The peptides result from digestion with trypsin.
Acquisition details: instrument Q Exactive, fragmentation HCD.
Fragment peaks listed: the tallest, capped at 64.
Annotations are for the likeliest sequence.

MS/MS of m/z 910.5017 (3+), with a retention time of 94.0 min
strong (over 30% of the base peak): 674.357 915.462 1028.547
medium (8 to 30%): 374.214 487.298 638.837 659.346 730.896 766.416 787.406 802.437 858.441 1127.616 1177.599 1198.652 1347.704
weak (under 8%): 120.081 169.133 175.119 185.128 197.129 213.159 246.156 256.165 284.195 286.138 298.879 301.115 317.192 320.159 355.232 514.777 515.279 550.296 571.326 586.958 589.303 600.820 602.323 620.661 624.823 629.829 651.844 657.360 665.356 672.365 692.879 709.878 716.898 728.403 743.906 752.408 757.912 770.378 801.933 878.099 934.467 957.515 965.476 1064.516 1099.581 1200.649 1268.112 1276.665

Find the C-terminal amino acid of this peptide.
Arginine (R)

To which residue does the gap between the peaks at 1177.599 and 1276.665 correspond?
The spacing comes out at 99.066. That corresponds to valine (V), residue mass 99.068.

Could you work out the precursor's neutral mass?
Multiplying (m/z − 1.00728) by 3 gives a neutral mass of 2728.483 Da.

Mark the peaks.
175.119 = y1 +R, 246.156 = y2 +A, 317.192 = y3 +A, 374.214 = y4 +G, 487.298 = y5 +I, 602.323 = y6 +D, 659.346 = y7 +G, 787.406 = y8 +Q, 858.441 = y9 +A, 915.462 = y10 +G, 1028.547 = y11 +L, 514.777 = y11++, 1127.616 = y12 +V, 1198.652 = y13 +A, 320.159 = b3 +FTA, 1064.516 = b11, 1177.599 = b12 +L, 589.303 = b12++, 1276.665 = b13 +V, 638.837 = b13++, 1347.704 = b14 +A, 674.357 = b14++, 730.896 = b15++ +L, 766.416 = b16++ +A, 801.933 = b17++ +A, 770.378 = y8-NH3, 629.829 = b13-H2O++, 665.356 = b14-H2O++, 169.133 = internal PV-CO, 185.128 = internal AL, 197.129 = internal PV, 213.159 = internal LV, 256.165 = internal ALA, 284.195 = internal VAL, 286.138 = internal GDI, 301.115 = internal QGD, 355.232 = internal ALVA, 120.081 = immonium F, 515.279 = y11++ 13C

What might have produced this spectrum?
* FTAAGPDHPVALVALAAVLGAQGDIGAAR	fairly confident

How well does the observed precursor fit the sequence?
Since the calculated m/z is 910.4960, the error works out to +6.3 ppm.